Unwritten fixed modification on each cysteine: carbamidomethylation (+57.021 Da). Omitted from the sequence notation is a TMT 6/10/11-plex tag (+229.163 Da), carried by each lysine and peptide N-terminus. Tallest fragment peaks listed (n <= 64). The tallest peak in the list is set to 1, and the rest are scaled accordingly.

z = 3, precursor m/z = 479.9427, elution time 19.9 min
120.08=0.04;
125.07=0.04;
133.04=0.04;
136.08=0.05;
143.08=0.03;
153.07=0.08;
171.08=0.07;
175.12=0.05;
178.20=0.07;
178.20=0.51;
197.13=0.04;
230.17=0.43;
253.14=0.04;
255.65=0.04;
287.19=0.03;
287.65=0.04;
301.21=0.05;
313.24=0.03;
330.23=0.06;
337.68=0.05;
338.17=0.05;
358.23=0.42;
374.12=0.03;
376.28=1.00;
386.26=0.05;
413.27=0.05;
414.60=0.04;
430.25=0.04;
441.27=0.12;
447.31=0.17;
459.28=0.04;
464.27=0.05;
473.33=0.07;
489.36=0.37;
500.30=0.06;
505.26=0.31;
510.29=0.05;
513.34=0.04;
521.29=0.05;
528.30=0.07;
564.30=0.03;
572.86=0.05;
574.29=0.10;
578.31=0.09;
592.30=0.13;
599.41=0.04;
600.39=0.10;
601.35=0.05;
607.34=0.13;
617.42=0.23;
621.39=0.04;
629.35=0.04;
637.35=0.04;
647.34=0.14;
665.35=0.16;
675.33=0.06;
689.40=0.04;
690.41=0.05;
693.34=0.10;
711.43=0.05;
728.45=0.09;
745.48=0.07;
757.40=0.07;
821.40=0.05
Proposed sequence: GAM(ox)STQQIK [0.99]
Mods: oxidation on M3 | Molecular formula: C55[13C]8H110N14[15N]2O19S | Monoisotopic mass: 1436.8063 Da | Bonds covered: 8 of 8 | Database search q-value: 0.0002 | Residues whose order the peaks leave open: none
Assignments:
230.17: cleaved tag
287.19: b(1)
330.23: a(2)
358.23: b(2)
376.28: y(1)
441.27: b(3)-CH4SO
489.36: y(2)
505.26: b(3)
528.30: b(4)-CH4SO
564.30: a(4)
574.29: b(4)-H2O
592.30: b(4)
599.41: y(3)-H2O
600.39: y(3)-NH3
617.42: y(3)
629.35: b(5)-CH4SO
665.35: a(5)
675.33: b(5)-H2O
693.34: b(5)
728.45: y(4)-NH3
745.48: y(4)
757.40: b(6)-CH4SO
821.40: b(6)

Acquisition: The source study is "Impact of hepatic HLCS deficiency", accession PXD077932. The sample under study is from Mus musculus. Sample conditions: run type: fraction series; material: liver; genotype: Hlcs floxed; time: 24 h fasted; tmt mix: eGFP-injected control and iCre-injected Hlcs liver knockout; fraction: 2. Proteins were cut into peptides with trypsin. The peptide ions were fragmented by HCD; the mass spectrometer was Orbitrap Fusion Lumos.